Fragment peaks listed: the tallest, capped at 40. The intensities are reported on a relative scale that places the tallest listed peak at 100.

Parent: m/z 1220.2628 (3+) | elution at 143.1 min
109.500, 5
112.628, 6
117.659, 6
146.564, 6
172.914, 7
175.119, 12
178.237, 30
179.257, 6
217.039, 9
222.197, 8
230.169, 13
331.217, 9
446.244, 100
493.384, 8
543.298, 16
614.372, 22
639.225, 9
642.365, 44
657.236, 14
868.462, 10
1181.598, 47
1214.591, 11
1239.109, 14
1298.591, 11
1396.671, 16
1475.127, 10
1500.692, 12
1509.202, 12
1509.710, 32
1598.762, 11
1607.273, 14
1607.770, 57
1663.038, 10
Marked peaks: y1 (175.12), cleaved tag (230.17), b1 (331.22), b2 (446.24), b3 (543.30), a4 (614.37), b4 (642.37), int(PEEGED) (657.24), b6 (868.46), p-NH3(3+) (1214.59), b10 (1298.59), y27-NH3(2+) (1500.69), y27(2+) (1509.20), y27(2+) isotope (1509.71), y29-NH3(2+) (1598.76), y29(2+) (1607.27)
Peptide candidates:
- [+229.1629]-TDPVPEEGEDVAATISATETLSEEEQQELRR [weak]
Precursor neutral mass: 3657.767 Da

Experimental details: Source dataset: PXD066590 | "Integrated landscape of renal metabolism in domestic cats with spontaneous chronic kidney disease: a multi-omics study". In terms of species, the sample is from Felis catus. The sample: material: kidney cortex. Cleaved with trypsin. MS instrument: Orbitrap Fusion Lumos.